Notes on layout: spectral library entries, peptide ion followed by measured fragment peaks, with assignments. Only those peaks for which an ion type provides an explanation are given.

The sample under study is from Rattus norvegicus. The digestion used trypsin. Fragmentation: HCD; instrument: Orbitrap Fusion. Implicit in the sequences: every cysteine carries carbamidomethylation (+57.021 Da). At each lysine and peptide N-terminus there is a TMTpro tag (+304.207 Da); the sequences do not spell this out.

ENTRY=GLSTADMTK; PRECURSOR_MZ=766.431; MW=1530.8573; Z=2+
(305.214, 83) tag ion
(362.236, 34) b1
(447.325, 15) a2
(451.320, 100) y1
(475.319, 33) b2
(552.367, 19) y2
(562.351, 28) b3
(663.400, 15) b4
(683.407, 31) y3
(734.432, 33) b5
(757.429, 15) precursor-H2O++
(798.435, 23) y4
(849.462, 46) b6
(869.471, 15) y5
(1057.552, 12) y7
(1081.549, 11) b8
//
Confidence: 90%

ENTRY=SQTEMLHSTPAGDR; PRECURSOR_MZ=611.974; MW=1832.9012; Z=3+
(158.092, 8) y1-NH3
(175.119, 53) y1
(207.087, 8) int(HS-H2O)
(225.098, 7) int(HS)
(251.150, 7) int(LH)
(305.214, 17) tag ion
(330.140, 7) y3-NH3
(341.145, 10) int(PAGD)
(347.167, 6) y3
(392.246, 19) b1
(401.177, 4) y4-NH3
(411.696, 16) y8-H2O++
(418.204, 4) y4
(420.701, 19) y8++
(498.230, 14) y5-NH3
(515.257, 55) y5
(520.304, 20) b2
(600.803, 5) b8-H2O++
(603.342, 12) b3-H2O
(616.304, 26) y6
(621.352, 24) b3
(685.325, 7) y7-H2O
(703.336, 100) y7
(722.400, 7) a4
(732.384, 6) b4-H2O
(750.394, 90) b4
(822.383, 6) y8-H2O
(840.395, 49) y8
(853.440, 13) a5
(881.435, 66) b5
(953.478, 12) y9
(966.522, 7) a6
(994.519, 29) b6
(1084.519, 7) y10
(1213.560, 6) y11
(1314.606, 5) y12
//
Confidence: 99%